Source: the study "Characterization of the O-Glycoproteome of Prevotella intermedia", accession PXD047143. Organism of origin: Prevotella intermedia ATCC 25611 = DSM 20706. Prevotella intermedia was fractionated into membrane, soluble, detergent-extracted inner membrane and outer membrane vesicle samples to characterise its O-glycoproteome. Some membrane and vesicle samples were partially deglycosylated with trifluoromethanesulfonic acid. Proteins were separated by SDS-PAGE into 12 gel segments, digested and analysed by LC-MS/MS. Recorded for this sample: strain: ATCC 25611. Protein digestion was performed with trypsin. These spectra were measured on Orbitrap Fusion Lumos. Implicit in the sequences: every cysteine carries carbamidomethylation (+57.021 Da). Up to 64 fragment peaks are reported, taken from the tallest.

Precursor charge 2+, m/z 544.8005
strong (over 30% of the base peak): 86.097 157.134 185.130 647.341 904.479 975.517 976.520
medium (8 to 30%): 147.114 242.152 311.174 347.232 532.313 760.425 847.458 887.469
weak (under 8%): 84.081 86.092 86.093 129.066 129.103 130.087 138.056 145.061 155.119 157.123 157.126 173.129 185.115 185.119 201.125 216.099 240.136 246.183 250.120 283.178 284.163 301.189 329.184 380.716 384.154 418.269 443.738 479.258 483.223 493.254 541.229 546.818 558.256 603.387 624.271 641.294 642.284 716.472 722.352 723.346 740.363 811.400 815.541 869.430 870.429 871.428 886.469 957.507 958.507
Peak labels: 86.10 [Imm-L/I] | 157.13 [a2] | 904.48 [y9] | 185.13 [b2] | 976.52 [y10 M+1] | 647.34 [y6] | 975.52 [y10] | 760.43 [y7] | 532.31 [y5] | 847.46 [y8] | 242.15 [b3] | 347.23 [y3] | 147.11 [y1] | 311.17 [b4-H2O] | 887.47 [y9-H2O M+1] | 886.47 [y9-H2O] | 329.18 [b4] | 418.27 [y4] | 246.18 [y2] | 129.10 [y1-H2O] | 173.13 [int. SI-CO] | 145.06 [int. GS] | 958.51 [y10-H2O M+1] | 301.19 [a4] | 957.51 [y10-H2O] | 130.09 [y1-NH3] | 443.74 [y9-H2O++] | 201.13 [int. SI] | 380.72 [y7++] | 216.10 [int. AGS] | 84.08 [Imm-K-NH3] | 479.26 [y10-H2O++] | 129.07 [int. AG]
Suggested sequence: LAGSIDNATVK
Est. probability: 99%
Modified residues: none
Elemental formula: C46H81N13O17
Theoretical neutral mass: 1087.5873 Da
Share of listed intensity explained: 87%
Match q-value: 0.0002
Neutral mass: 1087.586 Da
Residues the ladder does not order: none